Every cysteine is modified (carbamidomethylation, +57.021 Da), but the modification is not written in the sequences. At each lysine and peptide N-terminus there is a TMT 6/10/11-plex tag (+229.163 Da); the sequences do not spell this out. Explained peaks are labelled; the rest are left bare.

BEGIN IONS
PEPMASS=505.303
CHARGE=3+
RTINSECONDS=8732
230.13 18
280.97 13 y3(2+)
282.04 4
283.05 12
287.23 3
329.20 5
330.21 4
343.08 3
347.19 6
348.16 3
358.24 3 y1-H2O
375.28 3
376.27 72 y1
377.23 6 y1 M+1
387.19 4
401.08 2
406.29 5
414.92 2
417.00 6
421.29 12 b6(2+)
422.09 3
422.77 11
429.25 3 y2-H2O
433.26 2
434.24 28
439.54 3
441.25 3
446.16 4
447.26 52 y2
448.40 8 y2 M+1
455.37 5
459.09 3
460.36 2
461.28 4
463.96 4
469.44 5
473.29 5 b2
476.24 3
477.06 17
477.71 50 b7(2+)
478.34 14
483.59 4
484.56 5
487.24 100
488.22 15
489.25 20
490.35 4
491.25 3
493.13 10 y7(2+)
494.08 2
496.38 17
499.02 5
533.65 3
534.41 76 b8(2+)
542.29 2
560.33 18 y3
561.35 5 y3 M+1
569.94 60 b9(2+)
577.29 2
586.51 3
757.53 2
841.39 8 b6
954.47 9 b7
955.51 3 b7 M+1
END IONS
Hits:
1. DQGPDVLLAK	firm, 99%
Backbone bonds with an ion: 6 of 9
Protein match: Inter alpha-trypsin inhibitor, heavy chain 4 (Itih4, F7EYF5)
Protein positions: 499-508
Protein's organism: Rattus norvegicus
Measured neutral mass: 1512.887 Da
Stretches of unproven order: D1-Q2, P4-V6

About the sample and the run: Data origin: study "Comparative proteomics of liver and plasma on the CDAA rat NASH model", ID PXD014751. organism=Rattus norvegicus. The sample: strain: Han Wistar (RjHan:WI); time: 12 weeks on diet; diet: CDAA and CSAA animals mixed in one TMT plex. The protease here was trypsin. Instrument: Orbitrap Fusion Lumos, CID. Low-resolution MS/MS; allow 0.5 m/z on fragment masses.